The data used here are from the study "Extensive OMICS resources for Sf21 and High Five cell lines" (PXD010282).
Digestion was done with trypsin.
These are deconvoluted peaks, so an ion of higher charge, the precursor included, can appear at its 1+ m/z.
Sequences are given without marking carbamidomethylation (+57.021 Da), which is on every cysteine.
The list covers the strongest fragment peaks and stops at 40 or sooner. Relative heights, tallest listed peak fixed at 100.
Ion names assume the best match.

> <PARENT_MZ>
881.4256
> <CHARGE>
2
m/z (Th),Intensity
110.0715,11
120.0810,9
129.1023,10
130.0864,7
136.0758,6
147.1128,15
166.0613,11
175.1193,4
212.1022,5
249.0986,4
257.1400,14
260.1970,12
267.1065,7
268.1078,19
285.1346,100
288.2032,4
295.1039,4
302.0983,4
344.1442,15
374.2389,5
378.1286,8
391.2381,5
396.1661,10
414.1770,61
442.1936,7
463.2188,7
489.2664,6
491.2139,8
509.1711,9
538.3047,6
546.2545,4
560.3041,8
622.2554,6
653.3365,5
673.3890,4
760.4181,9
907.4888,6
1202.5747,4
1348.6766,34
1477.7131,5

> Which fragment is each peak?
147.1128 y1 | 260.1970 y2 | 374.2389 y3 | 489.2664 y4 | 560.3041 y5 | 673.3890 y6 | 760.4181 y7 | 907.4888 y8 | 1348.6766 y12 | 1477.7131 y13 | 285.1346 b2 | 414.1770 b3 | 129.1023 y1-H2O | 130.0864 y1-NH3 | 396.1661 b3-H2O | 257.1400 a2 | 249.0986 int. HE-H2O | 267.1065 int. HE | 442.1936 int. PSEQ | 110.0715 imm(H) | 120.0810 imm(F)

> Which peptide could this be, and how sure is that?
FHEPSEQFSLADNIK
Estimated confidence: high
Other candidates: none in contention

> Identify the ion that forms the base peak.
That peak, m/z 285.1346, is b2: the first 2 residues (FH), charge 1+.

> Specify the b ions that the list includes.
b2 and b3.

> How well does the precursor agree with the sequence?
The calculated m/z equals 881.4258; accordingly, the error equals -0.2 ppm.